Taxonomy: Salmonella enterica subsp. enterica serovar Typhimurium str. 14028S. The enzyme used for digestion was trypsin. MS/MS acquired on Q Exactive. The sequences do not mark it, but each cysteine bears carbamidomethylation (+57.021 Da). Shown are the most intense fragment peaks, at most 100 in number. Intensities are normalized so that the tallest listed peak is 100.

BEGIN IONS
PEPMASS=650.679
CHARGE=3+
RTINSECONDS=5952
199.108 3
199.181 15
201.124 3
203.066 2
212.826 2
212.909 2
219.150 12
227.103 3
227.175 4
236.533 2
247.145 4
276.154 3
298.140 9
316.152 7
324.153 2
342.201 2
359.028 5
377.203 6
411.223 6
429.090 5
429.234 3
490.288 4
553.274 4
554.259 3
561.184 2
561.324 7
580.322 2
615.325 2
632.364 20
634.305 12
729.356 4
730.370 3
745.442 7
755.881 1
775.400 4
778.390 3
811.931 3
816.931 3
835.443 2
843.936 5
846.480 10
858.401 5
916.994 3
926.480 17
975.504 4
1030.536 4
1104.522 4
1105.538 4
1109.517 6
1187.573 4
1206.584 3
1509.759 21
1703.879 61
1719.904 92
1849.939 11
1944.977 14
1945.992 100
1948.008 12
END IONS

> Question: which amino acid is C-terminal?
Lysine (K).

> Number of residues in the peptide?
It contains 18 residues.

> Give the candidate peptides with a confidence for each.
VFATRAEAEETLAALTEK (99%)

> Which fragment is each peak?
219.150 = a2, 247.145 = b2, 276.154 = y2, 377.203 = y3, 490.288 = y4, 561.324 = y5, 615.325 = y6-NH3, 632.364 = y6, 745.442 = y7, 775.400 = b7, 816.931 = y15(2+), 843.936 = y16-NH3(2+), 846.480 = y8, 975.504 = b9, 1104.522 = b10, 1187.573 = b11-H2O, 1703.879 = y16
Apparently also in the isolation window: LIDSIIPEPLGGAHRNPEAMAASLK (4+, m/z 650.85): 227.175 = b2, 342.201 = b3, 429.234 = b4, 1509.759 = y15, 1719.904 = y17, 1945.992 = y19